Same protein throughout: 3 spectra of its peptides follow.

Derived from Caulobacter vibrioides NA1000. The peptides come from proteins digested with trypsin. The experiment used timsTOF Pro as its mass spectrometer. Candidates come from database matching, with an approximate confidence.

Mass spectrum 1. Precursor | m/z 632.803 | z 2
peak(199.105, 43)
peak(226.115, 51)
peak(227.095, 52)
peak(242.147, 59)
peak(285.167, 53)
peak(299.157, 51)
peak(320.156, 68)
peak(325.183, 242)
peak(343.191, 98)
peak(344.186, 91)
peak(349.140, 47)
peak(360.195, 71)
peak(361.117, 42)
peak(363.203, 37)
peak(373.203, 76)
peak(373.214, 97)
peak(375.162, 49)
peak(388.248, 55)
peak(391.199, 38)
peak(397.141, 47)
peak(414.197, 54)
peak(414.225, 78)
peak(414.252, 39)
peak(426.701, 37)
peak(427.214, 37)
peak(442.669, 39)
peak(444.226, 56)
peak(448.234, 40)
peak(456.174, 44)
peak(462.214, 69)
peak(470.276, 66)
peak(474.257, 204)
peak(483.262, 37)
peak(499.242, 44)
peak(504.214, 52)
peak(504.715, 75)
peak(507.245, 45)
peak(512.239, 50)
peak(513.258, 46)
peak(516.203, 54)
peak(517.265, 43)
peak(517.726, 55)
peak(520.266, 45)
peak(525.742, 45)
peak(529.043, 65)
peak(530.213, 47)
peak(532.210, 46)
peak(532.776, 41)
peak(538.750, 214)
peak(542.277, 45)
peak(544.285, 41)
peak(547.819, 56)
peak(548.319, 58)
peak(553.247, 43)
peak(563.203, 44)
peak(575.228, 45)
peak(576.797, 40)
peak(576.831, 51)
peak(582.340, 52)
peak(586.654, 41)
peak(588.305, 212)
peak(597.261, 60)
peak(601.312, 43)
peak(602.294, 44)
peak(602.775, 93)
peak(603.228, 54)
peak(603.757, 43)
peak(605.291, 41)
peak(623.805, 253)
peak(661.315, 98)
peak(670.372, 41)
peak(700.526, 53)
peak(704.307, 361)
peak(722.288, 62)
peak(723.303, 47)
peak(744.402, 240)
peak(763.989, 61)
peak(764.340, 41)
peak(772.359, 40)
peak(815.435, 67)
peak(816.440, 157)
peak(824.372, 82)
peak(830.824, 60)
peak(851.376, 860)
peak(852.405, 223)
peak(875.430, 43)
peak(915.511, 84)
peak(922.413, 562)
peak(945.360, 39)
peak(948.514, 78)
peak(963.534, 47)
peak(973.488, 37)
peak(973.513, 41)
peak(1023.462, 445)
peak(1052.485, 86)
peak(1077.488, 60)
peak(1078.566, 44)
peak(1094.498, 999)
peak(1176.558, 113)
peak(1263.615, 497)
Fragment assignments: y3 (373.203), y4 (474.257), y6 (704.307), y7 (851.376), y8 (922.413), y9 (1023.462), y9^2+ (512.239), y10 (1094.498), b3 (242.147), b4 (343.191), y10-NH3 (1077.488), y10-H2O^2+ (538.750), y11-NH3 (1176.558), b4-H2O (325.183), precursor-H2O^2+ (623.805), TP internal (199.105), ATAF internal (391.199)
Sequence: AVATAFN[Deamidated]DTPEK (98%)

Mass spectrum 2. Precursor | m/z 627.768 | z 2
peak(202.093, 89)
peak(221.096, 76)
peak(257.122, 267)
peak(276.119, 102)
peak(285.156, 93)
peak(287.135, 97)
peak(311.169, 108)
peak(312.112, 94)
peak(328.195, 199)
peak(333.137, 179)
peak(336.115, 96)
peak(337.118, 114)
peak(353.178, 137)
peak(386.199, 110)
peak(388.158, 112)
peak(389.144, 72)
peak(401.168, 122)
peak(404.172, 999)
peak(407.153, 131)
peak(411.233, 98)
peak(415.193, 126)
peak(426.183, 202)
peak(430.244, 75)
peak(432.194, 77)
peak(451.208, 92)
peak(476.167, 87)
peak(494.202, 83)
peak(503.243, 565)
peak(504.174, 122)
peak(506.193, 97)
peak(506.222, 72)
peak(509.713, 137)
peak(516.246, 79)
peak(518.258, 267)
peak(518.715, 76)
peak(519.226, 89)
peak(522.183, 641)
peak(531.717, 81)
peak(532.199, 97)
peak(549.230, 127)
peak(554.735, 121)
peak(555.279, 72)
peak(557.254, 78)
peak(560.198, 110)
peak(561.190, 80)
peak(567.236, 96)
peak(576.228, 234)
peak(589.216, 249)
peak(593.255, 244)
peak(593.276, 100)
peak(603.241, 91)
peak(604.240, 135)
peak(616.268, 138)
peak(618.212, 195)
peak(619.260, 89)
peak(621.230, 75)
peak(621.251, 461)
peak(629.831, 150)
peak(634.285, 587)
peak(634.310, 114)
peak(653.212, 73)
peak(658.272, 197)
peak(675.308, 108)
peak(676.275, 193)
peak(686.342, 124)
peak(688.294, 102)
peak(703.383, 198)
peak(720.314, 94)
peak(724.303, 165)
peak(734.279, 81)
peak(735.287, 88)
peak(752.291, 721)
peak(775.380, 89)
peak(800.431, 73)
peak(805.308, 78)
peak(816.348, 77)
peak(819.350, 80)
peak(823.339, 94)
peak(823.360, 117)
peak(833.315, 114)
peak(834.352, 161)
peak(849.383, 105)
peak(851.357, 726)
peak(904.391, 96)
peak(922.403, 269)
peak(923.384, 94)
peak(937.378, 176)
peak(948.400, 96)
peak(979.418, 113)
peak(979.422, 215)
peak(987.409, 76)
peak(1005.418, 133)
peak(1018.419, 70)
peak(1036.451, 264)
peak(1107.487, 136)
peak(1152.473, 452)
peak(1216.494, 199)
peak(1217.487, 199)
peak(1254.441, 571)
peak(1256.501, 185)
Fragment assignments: y3 (276.119), y4 (333.137), y5 (404.172), y6 (503.243), y7 (634.285), b2 (221.096), b3 (336.115), b4 (407.153), b5 (522.183), b6 (621.251), b7 (752.291), b8 (851.357), b9 (922.403), b10 (979.418), b11 (1036.451), b12 (1107.487), y7-H2O (616.268), b4-H2O (389.144), b5-H2O (504.174), b6-H2O (603.241), b7-H2O (734.279), b9-H2O (904.391), b11-H2O (1018.419), a6 (593.255), a8 (823.360), precursor-NH3^2+ (619.260), VAGG internal (285.156), DADV internal (401.168)
Sequence: YGDADVMVAGGAE (99%)

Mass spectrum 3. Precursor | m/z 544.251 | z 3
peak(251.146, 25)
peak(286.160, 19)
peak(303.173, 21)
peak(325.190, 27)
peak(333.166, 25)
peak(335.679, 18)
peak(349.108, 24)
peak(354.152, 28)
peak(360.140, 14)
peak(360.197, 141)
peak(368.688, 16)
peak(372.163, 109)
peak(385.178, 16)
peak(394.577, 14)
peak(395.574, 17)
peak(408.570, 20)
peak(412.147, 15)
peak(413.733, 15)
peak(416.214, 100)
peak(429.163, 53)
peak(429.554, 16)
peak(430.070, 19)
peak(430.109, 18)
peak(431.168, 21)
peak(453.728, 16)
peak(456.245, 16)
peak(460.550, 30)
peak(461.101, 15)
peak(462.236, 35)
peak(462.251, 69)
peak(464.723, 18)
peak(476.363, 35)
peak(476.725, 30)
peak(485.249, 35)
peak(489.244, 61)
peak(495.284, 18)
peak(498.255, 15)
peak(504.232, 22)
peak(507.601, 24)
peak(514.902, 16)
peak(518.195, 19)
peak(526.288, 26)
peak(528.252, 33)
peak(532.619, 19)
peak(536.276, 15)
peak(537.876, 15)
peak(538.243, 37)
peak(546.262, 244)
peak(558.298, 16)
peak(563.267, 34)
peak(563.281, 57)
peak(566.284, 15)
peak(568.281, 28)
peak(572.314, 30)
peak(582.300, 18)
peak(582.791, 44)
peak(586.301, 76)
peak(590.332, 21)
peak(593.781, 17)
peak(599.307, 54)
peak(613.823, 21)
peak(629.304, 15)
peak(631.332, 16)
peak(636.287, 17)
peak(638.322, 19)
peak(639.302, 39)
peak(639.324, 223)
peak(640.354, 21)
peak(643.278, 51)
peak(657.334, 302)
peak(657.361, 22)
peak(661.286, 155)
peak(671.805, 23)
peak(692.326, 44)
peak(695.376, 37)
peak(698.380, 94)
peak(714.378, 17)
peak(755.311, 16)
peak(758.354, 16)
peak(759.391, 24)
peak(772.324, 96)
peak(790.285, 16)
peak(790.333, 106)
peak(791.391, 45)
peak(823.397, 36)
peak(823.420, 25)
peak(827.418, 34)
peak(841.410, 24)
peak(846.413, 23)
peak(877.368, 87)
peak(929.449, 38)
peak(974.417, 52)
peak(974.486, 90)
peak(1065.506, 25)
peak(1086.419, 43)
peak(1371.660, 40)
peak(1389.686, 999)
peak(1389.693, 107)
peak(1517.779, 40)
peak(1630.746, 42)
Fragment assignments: y3 (303.173), y4 (360.197), y5 (489.244), y6 (546.262), y7 (661.286), y8 (790.333), y9 (877.368), y10 (974.417), b3 (372.163), b4 (485.249), b5 (586.301), b6 (657.334), b8 (841.410), b12^2+ (636.287), y6-H2O (528.252), y7-H2O (643.278), y8-H2O (772.324), b3-H2O (354.152), b5-H2O (568.281), b6-H2O (639.324), b7-H2O^2+ (368.688), b8-H2O (823.420), b9-H2O^2+ (476.725), a5 (558.298), precursor-H2O^3+ (538.243), precursor (1630.746), PSED internal (429.163)
Sequence: AYHITAPSEDGEGGAR (99%)

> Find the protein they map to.
3-oxoacyl-[acyl-carrier-protein] synthase 2 (CCNA_01750, A0A0H3CA77).

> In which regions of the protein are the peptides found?
YGDADVMVAGGAE (193-205), AVATAFNDTPEK (221-232), AYHITAPSEDGEGGAR (281-296).

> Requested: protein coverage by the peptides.
Coverage by residue: 41 of 426 (10%).